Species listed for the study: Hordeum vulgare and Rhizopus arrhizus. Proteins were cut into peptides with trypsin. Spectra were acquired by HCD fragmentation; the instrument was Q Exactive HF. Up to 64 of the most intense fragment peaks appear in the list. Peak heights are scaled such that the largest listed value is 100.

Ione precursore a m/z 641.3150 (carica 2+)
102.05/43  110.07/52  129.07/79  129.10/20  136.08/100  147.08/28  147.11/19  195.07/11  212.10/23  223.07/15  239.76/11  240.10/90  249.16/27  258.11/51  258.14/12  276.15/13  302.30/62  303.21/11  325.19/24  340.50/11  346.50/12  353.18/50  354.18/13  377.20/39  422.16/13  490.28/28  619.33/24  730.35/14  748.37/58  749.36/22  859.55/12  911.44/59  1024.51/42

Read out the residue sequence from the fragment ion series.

Precursor at m/z 641.3150 and 2+, hence neutral mass 1280.615 Da.

The y ladder begins at 19.018 (water plus a proton) and is read from the C-terminus:
y1 147.11: +128.09 = K
y2 276.15: +129.04 = E
y3 377.20: +101.05 = T
y4 490.28: +113.08 = L/I
y5 619.33: +129.05 = E
y6 748.37: +129.04 = E
y7 911.44: +163.07 = Y
y8 1024.51: +113.07 = L/I
From the end of the y ladder to the whole peptide (MH+): 257.11 = a gap that fits A + W, or E + Q (order open)

Putting the steps together: <257.11>LYEELTEK. This is not a full sequence. Leu and Ile weigh the same, so both are written L.

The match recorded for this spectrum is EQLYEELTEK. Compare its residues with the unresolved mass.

257.11 Da is EQ, whose residues add up to 257.101.
Whole peptide: calculated 1280.614 Da, measured 1280.615.

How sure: 0.99
Explained peaks: 147.11 is y1 | 276.15 is y2 | 377.20 is y3 | 490.28 is y4 | 619.33 is y5 | 748.37 is y6 | 911.44 is y7 | 1024.51 is y8 | 258.11 is b2 | 129.10 is y1-18 | 258.14 is y2-18 | 730.35 is y6-18 | 240.10 is b2-18 | 353.18 is b3-18 | 102.05 is a1 | 422.16 is int. YEE | 136.08 is immonium Y